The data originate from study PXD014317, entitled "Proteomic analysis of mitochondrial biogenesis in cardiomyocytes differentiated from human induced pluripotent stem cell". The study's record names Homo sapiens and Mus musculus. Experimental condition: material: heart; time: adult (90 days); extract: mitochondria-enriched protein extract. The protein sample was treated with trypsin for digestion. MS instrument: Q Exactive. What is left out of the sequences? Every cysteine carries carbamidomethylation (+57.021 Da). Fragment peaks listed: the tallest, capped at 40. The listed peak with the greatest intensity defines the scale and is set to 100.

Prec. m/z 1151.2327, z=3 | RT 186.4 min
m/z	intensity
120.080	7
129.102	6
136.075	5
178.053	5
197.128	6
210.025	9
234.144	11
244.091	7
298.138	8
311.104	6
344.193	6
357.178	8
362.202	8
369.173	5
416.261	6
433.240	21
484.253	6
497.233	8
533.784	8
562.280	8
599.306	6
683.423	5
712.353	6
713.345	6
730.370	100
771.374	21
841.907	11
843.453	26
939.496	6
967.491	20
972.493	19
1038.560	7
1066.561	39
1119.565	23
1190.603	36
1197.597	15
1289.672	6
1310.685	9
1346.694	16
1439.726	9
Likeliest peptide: SAIRDNNPVVMLENELM[+15.9949]YGVAFELPAEAQSK (0.99)
Modified residues: oxidation on M17
Formula: C150H239N39O50S2
Matched intensity: 95%
Protein's organism: Mus musculus
Order not fixed by the main ion series: S1-N7, P8-V9, N14-E15, L16-Y18, P25-A26, S30-K31
Annotation:
| m/z | ion |
|---|---|
| 120.08 | F immonium |
| 129.10 | y1-H2O |
| 136.08 | Y immonium |
| 197.13 | int. PV |
| 234.14 | y2 |
| 244.09 | int. EN |
| 298.14 | int. PAE |
| 311.10 | int. M[+15.9949]Y |
| 344.19 | y3-H2O |
| 357.18 | y7-NH3++ |
| 362.20 | y3 |
| 369.17 | int. PAEA |
| 433.24 | y4 |
| 484.25 | b9++ |
| 497.23 | int. PAEAQ |
| 533.78 | b10++ |
| 562.28 | y5 |
| 599.31 | b11++ |
| 712.35 | y7-H2O |
| 713.35 | y7-NH3 |
| 730.37 | y7 |
| 771.37 | b7 |
| 841.91 | b15++ |
| 843.45 | y8 |
| 939.50 | a9 |
| 967.49 | b9 |
| 972.49 | y9 |
| 1038.56 | a10 |
| 1066.56 | b10 |
| 1119.57 | y10 |
| 1190.60 | y11 |
| 1197.60 | b11 |
| 1289.67 | y12 |
| 1310.69 | b12 |
| 1346.69 | y13 |
| 1439.73 | b13 |